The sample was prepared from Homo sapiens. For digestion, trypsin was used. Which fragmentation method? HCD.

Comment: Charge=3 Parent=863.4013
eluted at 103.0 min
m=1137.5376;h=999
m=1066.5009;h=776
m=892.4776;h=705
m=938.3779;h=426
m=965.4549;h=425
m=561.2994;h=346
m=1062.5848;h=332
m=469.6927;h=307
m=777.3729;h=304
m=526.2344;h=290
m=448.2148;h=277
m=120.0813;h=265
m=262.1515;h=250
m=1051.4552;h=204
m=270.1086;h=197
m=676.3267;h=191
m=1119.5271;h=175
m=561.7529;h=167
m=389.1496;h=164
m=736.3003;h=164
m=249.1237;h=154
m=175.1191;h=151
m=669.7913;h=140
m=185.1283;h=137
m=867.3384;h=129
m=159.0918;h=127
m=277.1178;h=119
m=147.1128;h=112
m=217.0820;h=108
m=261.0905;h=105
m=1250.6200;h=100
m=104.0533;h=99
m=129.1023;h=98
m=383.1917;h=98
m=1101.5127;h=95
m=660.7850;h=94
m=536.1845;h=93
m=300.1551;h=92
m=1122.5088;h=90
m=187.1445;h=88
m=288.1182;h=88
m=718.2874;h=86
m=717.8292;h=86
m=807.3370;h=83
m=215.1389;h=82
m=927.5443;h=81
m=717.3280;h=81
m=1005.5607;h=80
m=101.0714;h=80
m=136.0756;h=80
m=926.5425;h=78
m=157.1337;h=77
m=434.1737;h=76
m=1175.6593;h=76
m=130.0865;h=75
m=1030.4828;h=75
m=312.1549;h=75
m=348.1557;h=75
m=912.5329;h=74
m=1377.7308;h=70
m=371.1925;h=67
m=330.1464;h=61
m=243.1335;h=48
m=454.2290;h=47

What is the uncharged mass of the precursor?
2587.182 Da, which is the difference m/z − 1.00728 multiplied by 3.

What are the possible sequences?
MEQM[+15.9949]SLMALADTIATTSTDIGESR (98%)

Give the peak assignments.
1137.5376 y11+ | 1066.5009 y10+ | 938.3779 b8+ | 965.4549 y9+ | 561.2994 y5+ | 777.3729 y7+ | 448.2148 y4+ | 262.1515 y2+ | 1051.4552 b9+ | 270.1086 internal-ADT-H2O | 676.3267 y6+ | 1119.5271 y11-H2O+ | 389.1496 b3+ | 736.3003 b6+ | 175.1191 y1+ | 185.1283 internal-AL | 867.3384 b7+ | 217.0820 internal-DT | 261.0905 b2+ | 1250.6200 y12+ | 104.0533 imm. M | 536.1845 b4+ | 300.1551 internal-LAD | 1122.5088 b10+ | 187.1445 internal-TI-CO | 288.1182 internal-ADT | 718.2874 b6-H2O+ | 215.1389 internal-TI | 101.0714 imm. Q | 157.1337 internal-AL-CO | 371.1925 internal-ALAD

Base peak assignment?
At m/z 1137.5376: y11+, corresponding to the last 11 residues (ATTSTDIGESR), charge 1+.

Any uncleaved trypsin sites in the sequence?
It has none.

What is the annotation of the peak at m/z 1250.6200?
The m/z 1250.6200 peak is y12+, meaning the last 12 residues (IATTSTDIGESR), charge 1+.

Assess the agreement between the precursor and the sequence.
That is an error of +0.2 ppm, since the calculated m/z is 863.4011.